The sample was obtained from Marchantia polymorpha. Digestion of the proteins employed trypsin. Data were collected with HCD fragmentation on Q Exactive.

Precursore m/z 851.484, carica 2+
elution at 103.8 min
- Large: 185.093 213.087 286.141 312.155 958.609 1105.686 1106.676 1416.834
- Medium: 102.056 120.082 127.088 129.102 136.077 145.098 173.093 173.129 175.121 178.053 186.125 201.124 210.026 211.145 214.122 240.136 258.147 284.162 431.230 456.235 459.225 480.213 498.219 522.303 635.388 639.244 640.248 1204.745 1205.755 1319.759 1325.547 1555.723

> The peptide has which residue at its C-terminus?
Arginine (R)

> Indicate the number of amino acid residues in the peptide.
It contains 15 residues.

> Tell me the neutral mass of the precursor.
From (m/z − 1.00728) × 2 we get 1700.953 Da.

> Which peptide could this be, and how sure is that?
{"[+42.0106]-AATPDVFPLILAYLR": "99%"}

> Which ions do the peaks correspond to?
* 958.609 = y8
* 312.155 = internal-PDV
* 185.093 = b2
* 213.087 = internal-PD
* 1416.834 = y12
* 1105.686 = y9
* 286.141 = b3
* 145.098 = internal-AT-CO
* 120.082 = immonium F
* 635.388 = y5
* 173.093 = internal-AT
* 459.225 = internal-PDVF
* 258.147 = a3
* 1319.759 = y11
* 1205.755 = y10 13C
* 480.213 = b5-H2O
* 498.219 = b5
* 136.077 = immonium Y
* 1204.745 = y10
* 175.121 = y1
* 522.303 = y4
* 211.145 = internal-PL

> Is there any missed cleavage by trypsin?
None present.

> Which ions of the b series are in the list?
b2, b3 and b5.

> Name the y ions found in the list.
y1, y4, y5, y8, y9, y10, y11 and y12.

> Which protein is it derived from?
Srp40 C-terminal domain-containing protein (Mp_7g14560, A0AAF6BZL0), residues 20 to 34; it is shared, with other genes numbering 1.